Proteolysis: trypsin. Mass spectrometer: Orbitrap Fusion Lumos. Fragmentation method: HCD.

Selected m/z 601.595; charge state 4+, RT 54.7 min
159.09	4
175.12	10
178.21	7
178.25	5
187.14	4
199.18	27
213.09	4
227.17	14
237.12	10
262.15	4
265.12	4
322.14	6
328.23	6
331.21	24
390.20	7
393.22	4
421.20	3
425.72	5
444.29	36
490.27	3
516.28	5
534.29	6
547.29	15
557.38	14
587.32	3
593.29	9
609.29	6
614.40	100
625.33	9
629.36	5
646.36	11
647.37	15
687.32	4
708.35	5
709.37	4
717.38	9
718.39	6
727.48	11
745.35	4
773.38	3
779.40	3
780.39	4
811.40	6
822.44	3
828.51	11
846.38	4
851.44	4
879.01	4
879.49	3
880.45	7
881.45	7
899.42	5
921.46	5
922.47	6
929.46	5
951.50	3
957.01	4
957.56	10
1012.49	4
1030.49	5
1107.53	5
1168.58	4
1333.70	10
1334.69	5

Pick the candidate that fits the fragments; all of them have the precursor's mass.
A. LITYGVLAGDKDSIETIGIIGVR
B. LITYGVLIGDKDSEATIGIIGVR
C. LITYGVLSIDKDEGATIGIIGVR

A, that is, LITYGVLAGDKDSIETIGIIGVR. Compare the matched b and y ions: 12 for A, 10 for B and 10 for C.

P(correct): 0.99
Peak annotations: 175.12: y1, 199.18: a2, 227.17: b2, 322.14: int. TYG, 328.23: b3, 331.21: y3, 421.20: int. TYGV, 444.29: y4, 557.38: y5, 614.40: y6, 629.36: b6-18, 647.37: b6, 727.48: y7, 779.40: b15-18(2+), 822.44: y16(2+), 957.56: y9, 1333.70: b13